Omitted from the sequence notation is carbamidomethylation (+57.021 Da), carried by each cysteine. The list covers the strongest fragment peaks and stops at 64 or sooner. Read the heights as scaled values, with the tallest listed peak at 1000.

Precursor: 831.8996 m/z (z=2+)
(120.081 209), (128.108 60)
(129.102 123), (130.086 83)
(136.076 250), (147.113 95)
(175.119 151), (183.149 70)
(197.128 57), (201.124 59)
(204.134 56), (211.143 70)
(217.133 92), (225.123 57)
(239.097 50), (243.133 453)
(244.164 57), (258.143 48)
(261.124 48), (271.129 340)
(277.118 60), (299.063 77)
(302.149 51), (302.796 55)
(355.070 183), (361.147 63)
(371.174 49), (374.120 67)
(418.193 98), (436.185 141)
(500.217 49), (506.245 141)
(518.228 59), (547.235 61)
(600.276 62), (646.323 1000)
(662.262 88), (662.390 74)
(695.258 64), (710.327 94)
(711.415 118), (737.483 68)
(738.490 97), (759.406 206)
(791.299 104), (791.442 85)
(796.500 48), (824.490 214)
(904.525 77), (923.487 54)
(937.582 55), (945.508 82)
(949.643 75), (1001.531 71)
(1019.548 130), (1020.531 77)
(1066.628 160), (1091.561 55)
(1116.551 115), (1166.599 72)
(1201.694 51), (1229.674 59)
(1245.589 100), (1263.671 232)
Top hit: [+42.0106]-DLFEDELIPLCEK (good, 85%); alternatively anything else (speculative, 15%)
Explained intensity: 50%
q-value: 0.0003
Neutral mass: 1661.785 Da
Identified fragments:
(120.081 209) [immonium F], (128.108 60) [none]
(129.102 123) [y1-H2O], (130.086 83) [y1-NH3]
(136.076 250) [none], (147.113 95) [y1]
(175.119 151) [none], (183.149 70) [internal IP-CO]
(197.128 57) [none], (201.124 59) [none]
(204.134 56) [none], (211.143 70) [internal IP]
(217.133 92) [none], (225.123 57) [none]
(239.097 50) [none], (243.133 453) [a2]
(244.164 57) [none], (258.143 48) [y2-H2O]
(261.124 48) [none], (271.129 340) [b2]
(277.118 60) [internal FE], (299.063 77) [none]
(302.149 51) [none], (302.796 55) [none]
(355.070 183) [none], (361.147 63) [none]
(371.174 49) [internal PLC], (374.120 67) [internal EDE]
(418.193 98) [b3], (436.185 141) [y3]
(500.217 49) [internal PLCE], (506.245 141) [none]
(518.228 59) [none], (547.235 61) [b4]
(600.276 62) [none], (646.323 1000) [y5]
(662.262 88) [b5], (662.390 74) [none]
(695.258 64) [none], (710.327 94) [none]
(711.415 118) [none], (737.483 68) [none]
(738.490 97) [none], (759.406 206) [y6]
(791.299 104) [b6], (791.442 85) [none]
(796.500 48) [none], (824.490 214) [none]
(904.525 77) [none], (923.487 54) [none]
(937.582 55) [none], (945.508 82) [none]
(949.643 75) [none], (1001.531 71) [y8]
(1019.548 130) [none], (1020.531 77) [none]
(1066.628 160) [none], (1091.561 55) [none]
(1116.551 115) [y9], (1166.599 72) [none]
(1201.694 51) [none], (1229.674 59) [none]
(1245.589 100) [y10], (1263.671 232) [none]

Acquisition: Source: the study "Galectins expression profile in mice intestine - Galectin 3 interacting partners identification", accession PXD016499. Taxon: Mus musculus. Recorded for this sample: strain: C57BL/6; material: jejunum enterocytes. Proteins were cut into peptides with trypsin. For these spectra the fragmentation method was HCD.